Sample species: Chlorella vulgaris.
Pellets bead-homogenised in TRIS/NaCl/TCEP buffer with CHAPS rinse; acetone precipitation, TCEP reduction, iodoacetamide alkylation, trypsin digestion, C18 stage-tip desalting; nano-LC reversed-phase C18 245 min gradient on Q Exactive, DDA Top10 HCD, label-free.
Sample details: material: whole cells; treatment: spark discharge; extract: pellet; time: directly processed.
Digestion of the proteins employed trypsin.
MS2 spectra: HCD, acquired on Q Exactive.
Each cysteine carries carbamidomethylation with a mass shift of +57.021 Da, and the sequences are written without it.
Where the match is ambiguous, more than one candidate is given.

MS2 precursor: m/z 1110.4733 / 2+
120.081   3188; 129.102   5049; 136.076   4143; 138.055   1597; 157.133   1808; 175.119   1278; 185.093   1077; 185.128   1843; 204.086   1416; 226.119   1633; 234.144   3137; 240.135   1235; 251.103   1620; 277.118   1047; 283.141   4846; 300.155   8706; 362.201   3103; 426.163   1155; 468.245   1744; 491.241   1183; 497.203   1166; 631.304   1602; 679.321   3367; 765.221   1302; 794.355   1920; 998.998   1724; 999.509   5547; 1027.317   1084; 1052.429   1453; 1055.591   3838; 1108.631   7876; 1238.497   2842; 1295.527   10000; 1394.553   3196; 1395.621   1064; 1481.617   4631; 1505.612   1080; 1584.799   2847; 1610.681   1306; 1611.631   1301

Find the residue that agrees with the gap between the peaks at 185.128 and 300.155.
The gap amounts to 115.027; the matching residue is aspartate (D) at residue mass 115.027.

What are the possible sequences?
ALDYFESVGGEEEDSTEGASK
Confidence: 99%
Other candidates: none

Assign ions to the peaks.
120.081 is imm. F; 129.102 is y1-H2O; 136.076 is imm. Y; 157.133 is a2; 185.128 is b2; 234.144 is y2; 277.118 is internal-FE; 300.155 is b3; 362.201 is y4; 426.163 is internal-DYF; 491.241 is y5; 679.321 is y7; 794.355 is y8; 1052.429 is y10; 1238.497 is y12; 1295.527 is y13; 1481.617 is y15; 1610.681 is y16

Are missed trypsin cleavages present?
No site was missed.

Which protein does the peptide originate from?
thioredoxin-dependent peroxiredoxin (D9Q98_001357, A0A9D4TZX0), residues 262 to 282.

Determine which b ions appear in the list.
b2 and b3.